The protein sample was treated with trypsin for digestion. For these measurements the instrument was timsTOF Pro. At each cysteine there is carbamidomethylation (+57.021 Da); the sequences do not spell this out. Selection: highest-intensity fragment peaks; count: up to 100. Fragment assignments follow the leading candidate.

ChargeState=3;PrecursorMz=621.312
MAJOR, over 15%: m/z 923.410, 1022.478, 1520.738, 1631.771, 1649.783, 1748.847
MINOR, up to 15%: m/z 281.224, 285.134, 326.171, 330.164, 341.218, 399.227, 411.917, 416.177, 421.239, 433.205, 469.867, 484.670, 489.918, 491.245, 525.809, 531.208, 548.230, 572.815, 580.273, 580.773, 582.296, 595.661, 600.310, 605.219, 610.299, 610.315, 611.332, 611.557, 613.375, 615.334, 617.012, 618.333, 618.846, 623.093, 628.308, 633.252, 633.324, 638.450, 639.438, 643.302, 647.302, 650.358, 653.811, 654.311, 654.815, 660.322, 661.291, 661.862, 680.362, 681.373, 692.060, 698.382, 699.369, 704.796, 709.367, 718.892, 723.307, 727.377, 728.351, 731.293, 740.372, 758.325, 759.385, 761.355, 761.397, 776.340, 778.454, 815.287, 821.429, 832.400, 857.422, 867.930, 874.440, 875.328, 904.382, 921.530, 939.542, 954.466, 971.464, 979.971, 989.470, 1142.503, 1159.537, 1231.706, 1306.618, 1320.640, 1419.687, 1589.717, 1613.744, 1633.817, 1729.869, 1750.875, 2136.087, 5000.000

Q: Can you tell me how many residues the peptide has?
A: The peptide is 16 residues long.

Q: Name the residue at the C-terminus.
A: Lysine [K].

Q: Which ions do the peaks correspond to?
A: y4 (433.205) | y5 (548.230) | y7 (776.340) | y8 (923.410) | y9 (1022.478) | y10 (1159.537) | y10²⁺ (580.273) | y11 (1306.618) | y11²⁺ (653.811) | y12 (1419.687) | y13 (1520.738) | y14 (1649.783) | y15 (1748.847) | y4-NH3 (416.177) | y5-NH3 (531.208) | y6-H2O (643.302) | y7-H2O (758.325) | y10-NH3 (1142.503) | y14-H2O (1631.771) | int. FH (285.134) | int. VET (330.164) | y10²⁺ 13C (580.773)

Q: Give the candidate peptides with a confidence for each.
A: LVETLFHVFDLDNDGK [90%]

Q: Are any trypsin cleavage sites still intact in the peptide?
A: No.

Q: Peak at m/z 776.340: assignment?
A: The ion at m/z 776.340 is y7, corresponding to the last 7 residues (DLDNDGK), charge 1+.

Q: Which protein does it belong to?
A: EF-hand domain-containing protein (EDS130_LOCUS14802, A0A814GQ34, Adineta ricciae), residues 878 to 893 (shared; other genes: 3).

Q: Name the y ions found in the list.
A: y4, y5, y7, y8, y9, y10, y11, y12, y13, y14 and y15.